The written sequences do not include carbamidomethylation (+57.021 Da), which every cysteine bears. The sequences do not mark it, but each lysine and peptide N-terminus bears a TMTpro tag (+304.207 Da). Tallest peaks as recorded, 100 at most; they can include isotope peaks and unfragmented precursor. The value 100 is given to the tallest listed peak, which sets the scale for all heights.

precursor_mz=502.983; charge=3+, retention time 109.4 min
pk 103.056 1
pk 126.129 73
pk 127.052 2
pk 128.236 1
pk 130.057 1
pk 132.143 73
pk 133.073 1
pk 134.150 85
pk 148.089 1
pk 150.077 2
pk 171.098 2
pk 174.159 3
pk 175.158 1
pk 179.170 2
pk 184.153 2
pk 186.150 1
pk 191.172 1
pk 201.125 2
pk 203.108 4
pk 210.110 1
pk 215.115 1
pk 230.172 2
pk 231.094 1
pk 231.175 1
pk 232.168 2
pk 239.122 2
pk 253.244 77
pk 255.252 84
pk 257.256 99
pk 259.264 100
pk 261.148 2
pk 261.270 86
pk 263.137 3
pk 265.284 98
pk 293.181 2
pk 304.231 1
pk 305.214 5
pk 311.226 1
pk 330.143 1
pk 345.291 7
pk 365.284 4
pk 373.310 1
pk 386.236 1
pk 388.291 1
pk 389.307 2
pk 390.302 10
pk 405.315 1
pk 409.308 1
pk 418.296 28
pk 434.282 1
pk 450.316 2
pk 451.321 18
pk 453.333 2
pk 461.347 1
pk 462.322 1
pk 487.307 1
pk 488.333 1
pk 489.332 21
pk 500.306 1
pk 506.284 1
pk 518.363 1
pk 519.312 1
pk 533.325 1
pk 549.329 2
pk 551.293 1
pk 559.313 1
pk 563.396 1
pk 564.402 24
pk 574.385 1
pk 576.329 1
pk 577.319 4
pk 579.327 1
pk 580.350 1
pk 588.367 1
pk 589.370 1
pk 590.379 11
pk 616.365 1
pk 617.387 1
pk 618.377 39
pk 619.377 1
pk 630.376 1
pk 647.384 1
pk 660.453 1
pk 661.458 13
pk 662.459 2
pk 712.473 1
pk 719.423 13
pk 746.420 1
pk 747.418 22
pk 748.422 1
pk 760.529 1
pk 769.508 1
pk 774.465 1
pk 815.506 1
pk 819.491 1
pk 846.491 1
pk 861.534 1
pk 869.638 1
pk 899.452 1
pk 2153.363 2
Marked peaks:
134.150 → reporter ion
132.143 → reporter ion
126.129 → reporter ion
618.377 → b3
418.296 → b1
564.402 → y2
747.418 → b4
489.332 → b2
451.321 → y1
661.458 → y3
719.423 → a4
590.379 → a3
390.302 → a1
305.214 → cleaved tag
662.459 → y3 iso1
846.491 → b5
461.347 → a2
619.377 → b3 iso1
748.422 → b4 iso1
760.529 → y4
Possible identities:
  LAEEVPLK: 99%
Calculated mass: 1505.9314 Da
Matched intensity: 41%
Backbone bonds with an ion: 7 of 7
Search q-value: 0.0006
Precursor neutral mass: 1505.927 Da

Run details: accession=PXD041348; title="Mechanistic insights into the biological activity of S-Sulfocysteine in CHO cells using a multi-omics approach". The sample comes from Cricetulus griseus. Sample conditions: run type: fraction series; strain: CHO-K1 GS; material: cells; extract: tryptic peptides, high pH reversed-phase fraction; fraction: fraction 2. Digestion was done with trypsin. Measurements were performed with timsTOF Pro as the instrument.